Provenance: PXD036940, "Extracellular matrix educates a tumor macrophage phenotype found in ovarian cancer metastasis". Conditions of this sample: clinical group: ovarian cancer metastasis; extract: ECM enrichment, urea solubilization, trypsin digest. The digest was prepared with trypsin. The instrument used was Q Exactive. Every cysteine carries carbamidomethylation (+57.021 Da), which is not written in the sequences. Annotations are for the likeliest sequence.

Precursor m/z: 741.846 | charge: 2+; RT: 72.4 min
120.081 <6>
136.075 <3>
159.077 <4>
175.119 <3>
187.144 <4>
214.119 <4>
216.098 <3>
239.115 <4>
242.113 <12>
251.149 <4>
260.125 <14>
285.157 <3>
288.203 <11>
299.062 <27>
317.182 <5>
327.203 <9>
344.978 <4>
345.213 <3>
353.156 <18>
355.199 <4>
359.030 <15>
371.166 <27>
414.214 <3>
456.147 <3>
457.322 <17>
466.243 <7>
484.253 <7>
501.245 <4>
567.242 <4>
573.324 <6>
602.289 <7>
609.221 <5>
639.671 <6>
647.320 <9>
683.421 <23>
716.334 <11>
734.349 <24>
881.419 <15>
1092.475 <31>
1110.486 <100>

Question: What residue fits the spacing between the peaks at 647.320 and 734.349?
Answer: The gap amounts to 87.029; the matching residue is serine (S) at residue mass 87.032.

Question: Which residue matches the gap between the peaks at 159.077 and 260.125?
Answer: Gap 101.048: threonine (T), residue mass 101.048.

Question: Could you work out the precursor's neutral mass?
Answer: Neutral mass: 1481.677 Da; formula: (m/z − 1.00728) × 2.

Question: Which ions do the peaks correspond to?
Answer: 1110.486 (y_9), 1092.475 (y_9-H2O), 371.166 (y_3), 734.349 (y_6), 353.156 (y_3-H2O), 881.419 (y_7), 260.125 (b_3), 242.113 (b_3-H2O), 716.334 (y_6-H2O), 647.320 (y_5), 484.253 (y_4), 466.243 (y_4-H2O), 120.081 (imm F), 501.245 (SYLH internal), 355.199 (b_4-H2O), 251.149 (LH internal), 239.115 (HT internal), 159.077 (b_2), 136.075 (imm Y), 216.098 (y_2-H2O), 414.214 (YLH internal)

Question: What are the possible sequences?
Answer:
1. TGTINDFSYLHTN - secure, 99%

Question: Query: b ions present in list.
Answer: b2 and b3.

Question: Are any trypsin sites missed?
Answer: Count: 0.